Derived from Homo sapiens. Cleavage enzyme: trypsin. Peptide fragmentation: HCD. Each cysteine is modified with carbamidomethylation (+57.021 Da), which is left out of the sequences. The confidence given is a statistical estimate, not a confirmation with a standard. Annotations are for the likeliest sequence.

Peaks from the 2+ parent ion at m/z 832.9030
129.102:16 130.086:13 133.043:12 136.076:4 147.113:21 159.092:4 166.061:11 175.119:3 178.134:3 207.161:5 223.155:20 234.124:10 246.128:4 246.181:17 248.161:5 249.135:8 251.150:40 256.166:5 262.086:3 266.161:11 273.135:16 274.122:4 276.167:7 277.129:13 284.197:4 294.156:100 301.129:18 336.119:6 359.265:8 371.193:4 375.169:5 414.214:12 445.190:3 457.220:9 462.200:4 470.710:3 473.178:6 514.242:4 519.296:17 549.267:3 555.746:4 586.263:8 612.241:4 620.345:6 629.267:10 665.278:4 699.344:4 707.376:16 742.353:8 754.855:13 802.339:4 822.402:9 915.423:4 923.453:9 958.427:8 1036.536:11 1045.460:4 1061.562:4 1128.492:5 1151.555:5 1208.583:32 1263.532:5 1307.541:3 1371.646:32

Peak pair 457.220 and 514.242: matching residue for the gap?
The match is glycine (G): gap 57.022, residue mass 57.021.

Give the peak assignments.
y1 147.113 | y2 246.181 | y3 359.265 | y4 519.296 | y5 620.345 | y6 707.376 | y7 822.402 | y8 923.453 | y9 1036.536 | y10 1151.555 | y11 1208.583 | y12 1371.646 | y13^2 754.855 | b2 294.156 | b3 457.220 | b4 514.242 | b5 629.267 | b6 742.353 | b8 958.427 | b9 1045.460 | y1-17 130.086 | b8-18^2 470.710 | b10-18 1128.492 | a1 129.102 | a2 266.161 | internal-CL-28 246.128 | internal-TC 262.086 | internal-HY-28 273.135 | internal-CL 274.122 | internal-HY 301.129 | internal-YGD 336.119 | internal-TCL 375.169 | internal-DLTD 445.190 | internal-STCL 462.200 | internal-HYGD 473.178 | imm(C(cam)) 133.043 | imm(Y) 136.076

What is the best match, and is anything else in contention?
(carb)-LHYGDLTDSTCLVK
Assignment confidence: confident
Other candidates: nothing close